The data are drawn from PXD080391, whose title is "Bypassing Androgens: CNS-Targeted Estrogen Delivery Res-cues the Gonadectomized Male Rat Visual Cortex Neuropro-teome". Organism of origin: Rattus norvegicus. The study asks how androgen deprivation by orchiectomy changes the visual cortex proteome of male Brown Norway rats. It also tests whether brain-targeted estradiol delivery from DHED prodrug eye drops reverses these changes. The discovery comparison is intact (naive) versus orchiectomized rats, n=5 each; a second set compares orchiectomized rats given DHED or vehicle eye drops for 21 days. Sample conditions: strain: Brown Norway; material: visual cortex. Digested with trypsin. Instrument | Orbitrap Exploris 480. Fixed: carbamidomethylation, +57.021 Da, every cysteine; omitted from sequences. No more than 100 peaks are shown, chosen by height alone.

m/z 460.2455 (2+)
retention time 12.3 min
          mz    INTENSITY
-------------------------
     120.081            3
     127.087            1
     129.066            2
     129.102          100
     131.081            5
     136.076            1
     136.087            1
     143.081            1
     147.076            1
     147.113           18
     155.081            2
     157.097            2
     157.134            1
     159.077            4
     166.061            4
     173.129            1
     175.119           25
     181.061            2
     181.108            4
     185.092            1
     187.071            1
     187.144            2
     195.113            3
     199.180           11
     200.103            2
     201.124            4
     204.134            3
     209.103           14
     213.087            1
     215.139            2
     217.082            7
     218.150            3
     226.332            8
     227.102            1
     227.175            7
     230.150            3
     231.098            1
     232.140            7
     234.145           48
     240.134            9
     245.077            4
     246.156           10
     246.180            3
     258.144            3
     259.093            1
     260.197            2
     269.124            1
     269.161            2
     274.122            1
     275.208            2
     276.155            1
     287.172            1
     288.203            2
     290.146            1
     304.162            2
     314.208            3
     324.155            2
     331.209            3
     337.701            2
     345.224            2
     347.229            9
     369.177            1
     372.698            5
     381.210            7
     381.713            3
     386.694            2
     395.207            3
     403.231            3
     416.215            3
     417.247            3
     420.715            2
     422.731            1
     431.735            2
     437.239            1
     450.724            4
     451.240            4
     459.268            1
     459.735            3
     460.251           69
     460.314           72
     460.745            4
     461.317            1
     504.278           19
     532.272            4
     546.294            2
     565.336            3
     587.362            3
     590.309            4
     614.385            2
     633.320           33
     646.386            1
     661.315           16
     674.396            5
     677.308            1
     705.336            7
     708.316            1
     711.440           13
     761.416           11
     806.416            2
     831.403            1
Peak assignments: 175.119 = y1+ +R | 304.162 = y2+ +E | 417.247 = y3+ +L | 504.278 = y4+ +S | 633.320 = y5+ +E | 761.416 = y6+ +K | 381.210 = y6++ | 431.735 = y7++ +T | 159.077 = b2+ +GT | 287.172 = b3+ +K | 416.215 = b4+ +E | 372.698 = y6-NH3++ | 422.731 = y7-H2O++ | 269.161 = b3-H2O+ | 131.081 = a2+ | 451.240 = precursor-H2O++ | 381.713 = y6++ isotope
Possible sequences:
  GTKESLER	high, 99%
Formula: C37H66N12O15; Calculated monoisotopic mass: 918.4771 Da; Mass error: -0.7 ppm; Bond coverage: 7 of 7; Observed mass: 918.476 Da; Order taken from the database: none